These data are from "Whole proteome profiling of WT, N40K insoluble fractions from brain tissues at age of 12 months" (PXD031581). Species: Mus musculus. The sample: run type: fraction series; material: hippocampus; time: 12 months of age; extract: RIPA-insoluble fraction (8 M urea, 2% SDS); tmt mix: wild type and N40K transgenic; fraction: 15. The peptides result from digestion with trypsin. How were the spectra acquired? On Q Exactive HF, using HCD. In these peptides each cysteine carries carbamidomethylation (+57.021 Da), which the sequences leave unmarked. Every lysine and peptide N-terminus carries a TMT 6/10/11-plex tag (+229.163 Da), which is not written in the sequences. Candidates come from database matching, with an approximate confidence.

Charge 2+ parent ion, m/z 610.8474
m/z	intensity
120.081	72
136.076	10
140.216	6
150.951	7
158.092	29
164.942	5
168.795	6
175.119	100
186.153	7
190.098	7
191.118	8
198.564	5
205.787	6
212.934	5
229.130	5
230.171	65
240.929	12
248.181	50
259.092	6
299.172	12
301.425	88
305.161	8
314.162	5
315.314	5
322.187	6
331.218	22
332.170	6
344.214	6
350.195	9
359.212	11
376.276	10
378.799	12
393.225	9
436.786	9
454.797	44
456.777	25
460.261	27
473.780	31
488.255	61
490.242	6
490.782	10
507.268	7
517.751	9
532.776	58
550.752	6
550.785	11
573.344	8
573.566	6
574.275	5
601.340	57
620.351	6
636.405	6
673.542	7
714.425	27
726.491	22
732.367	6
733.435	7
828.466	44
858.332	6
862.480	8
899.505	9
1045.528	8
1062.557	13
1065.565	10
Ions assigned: immonium F = 120.081, y1-NH3 = 158.092, y1 = 175.119, whole tag = 230.171, int LNA = 299.172, y2-NH3 = 305.161, y2 = 322.187, a1 = 331.218, b1 = 359.212, y3 = 393.225, a2 = 460.261, b2 = 488.255, y4-NH3 = 490.242, y4 = 507.268, a3 = 573.344, b3 = 601.340, y5 = 620.351, b4 = 714.425, y6 = 733.435, b5 = 828.466, y7 = 862.480, b6 = 899.505
Proposed peptide: EEILNAFR
Reliability: 0.99
Mods: only the fixed ones | Theoretical neutral mass: 1219.6764 Da | Matched intensity: 51% | Bond coverage: 7 of 7 | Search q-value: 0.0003 | Protein match: RNA binding motif protein 6 (Rbm6, S4R1W5) | Position in protein: 470-477 | Taxon: Mus musculus | Precursor neutral mass: 1219.680 Da